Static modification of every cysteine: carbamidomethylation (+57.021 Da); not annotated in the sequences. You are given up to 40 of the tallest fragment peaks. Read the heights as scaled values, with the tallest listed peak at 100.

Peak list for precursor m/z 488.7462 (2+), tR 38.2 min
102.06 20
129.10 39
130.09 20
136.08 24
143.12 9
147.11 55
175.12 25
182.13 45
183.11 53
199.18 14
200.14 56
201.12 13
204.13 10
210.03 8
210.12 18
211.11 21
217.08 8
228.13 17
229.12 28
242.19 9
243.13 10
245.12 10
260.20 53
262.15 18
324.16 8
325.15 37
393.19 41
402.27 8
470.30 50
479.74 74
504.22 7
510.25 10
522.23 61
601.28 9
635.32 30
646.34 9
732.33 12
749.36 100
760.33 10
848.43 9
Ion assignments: 175.12 is y1 +R, 262.15 is y2 +S, 393.19 is y3 +M, 522.23 is y4 +E, 635.32 is y5 +L, 749.36 is y6 +N, 848.43 is y7 +V, 228.13 is b2 +QV, 245.12 is y2-NH3, 504.22 is y4-H2O, 732.33 is y6-NH3, 210.12 is b2-H2O, 211.11 is b2-NH3, 325.15 is b3-NH3, 200.14 is a2, 479.74 is precursor-H2O 2+, 243.13 is internal LE, 102.06 is Imm-E
Putative peptide: QVNLEMSR
Confidence: 99%
Monoisotopic mass: 975.4808 Da | Precursor error: -3.0 ppm | Intensity explained: 53% | Bonds covered: 7 of 7

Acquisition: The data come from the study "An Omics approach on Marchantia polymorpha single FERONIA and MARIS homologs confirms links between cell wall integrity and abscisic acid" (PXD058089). In terms of species, the sample is from Marchantia polymorpha. Conditions of this sample: run type: fraction series; material: thallus with rhizoids; pooled conditions: Tak-1, Tak-2, Mpfer-1, Mpmri-1; extract: strong cation exchange fractionation; fraction: SCX fraction 5. Proteins were cut into peptides with trypsin. Recorded with HCD fragmentation (instrument: Q Exactive Plus).